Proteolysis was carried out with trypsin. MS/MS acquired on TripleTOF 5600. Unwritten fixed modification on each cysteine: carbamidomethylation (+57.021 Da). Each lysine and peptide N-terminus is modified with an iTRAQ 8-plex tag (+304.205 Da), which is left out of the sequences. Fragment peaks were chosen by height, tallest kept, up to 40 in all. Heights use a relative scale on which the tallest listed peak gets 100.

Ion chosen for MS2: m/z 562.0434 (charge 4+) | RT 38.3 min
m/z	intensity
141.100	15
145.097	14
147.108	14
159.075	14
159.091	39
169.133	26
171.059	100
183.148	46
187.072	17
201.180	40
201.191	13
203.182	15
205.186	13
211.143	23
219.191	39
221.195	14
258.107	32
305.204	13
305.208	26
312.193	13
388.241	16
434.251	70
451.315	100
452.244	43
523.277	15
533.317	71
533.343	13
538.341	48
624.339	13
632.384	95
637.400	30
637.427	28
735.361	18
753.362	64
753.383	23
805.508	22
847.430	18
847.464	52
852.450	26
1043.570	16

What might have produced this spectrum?
1) M(ox)ATEVAADALGEEWK - confident, 99%

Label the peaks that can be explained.
451.32 [y1], 637.40 [y2], 452.24 [b1], 523.28 [b2], 624.34 [b3], 753.38 [b4], 852.45 [b5], 735.36 [b4-H2O], 258.11 [int. AAD], 159.09 [immonium W]

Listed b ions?
b1, b2, b3, b4 and b5.